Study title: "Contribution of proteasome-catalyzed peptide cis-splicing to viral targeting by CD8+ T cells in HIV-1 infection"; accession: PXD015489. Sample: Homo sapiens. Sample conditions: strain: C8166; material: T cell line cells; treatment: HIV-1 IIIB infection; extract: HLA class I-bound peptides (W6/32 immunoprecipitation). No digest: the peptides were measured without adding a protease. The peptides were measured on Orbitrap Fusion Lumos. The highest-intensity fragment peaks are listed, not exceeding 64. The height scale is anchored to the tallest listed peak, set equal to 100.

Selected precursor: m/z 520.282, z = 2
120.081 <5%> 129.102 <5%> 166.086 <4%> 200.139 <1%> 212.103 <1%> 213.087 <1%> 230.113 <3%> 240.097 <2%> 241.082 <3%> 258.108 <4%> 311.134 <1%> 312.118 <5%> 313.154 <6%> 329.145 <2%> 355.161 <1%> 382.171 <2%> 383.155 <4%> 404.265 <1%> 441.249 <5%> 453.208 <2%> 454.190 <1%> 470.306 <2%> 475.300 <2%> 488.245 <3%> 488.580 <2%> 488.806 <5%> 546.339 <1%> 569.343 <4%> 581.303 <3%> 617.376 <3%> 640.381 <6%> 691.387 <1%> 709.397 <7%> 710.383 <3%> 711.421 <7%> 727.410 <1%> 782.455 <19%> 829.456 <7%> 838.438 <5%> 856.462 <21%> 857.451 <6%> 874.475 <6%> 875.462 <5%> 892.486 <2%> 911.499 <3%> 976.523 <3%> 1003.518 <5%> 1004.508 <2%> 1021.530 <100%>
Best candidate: QEAAAKKFF (99%)
Mods: none; Explained intensity: 48%; Backbone bonds with an ion: 8 of 8; From protein: Protein ERGIC-53 (LMAN1, P49257); Protein positions: 502-510
Fragment matches: 120.08 = immonium F; 166.09 = y1; 200.14 = internal AK; 230.11 = a2; 240.10 = b2-H2O; 241.08 = b2-NH3; 258.11 = b2; 311.13 = b3-H2O; 312.12 = b3-NH3; 313.15 = y2; 329.15 = b3; 382.17 = b4-H2O; 383.16 = b4-NH3; 404.27 = internal KKF; 441.25 = y3; 453.21 = b5-H2O; 454.19 = b5-NH3; 475.30 = internal AKKF; 569.34 = y4; 581.30 = b6-H2O; 640.38 = y5; 709.40 = b7-H2O; 710.38 = b7-NH3; 711.42 = y6; 727.41 = b7; 782.46 = y7; 856.46 = b8-H2O; 857.45 = b8-NH3; 874.48 = b8; 911.50 = y8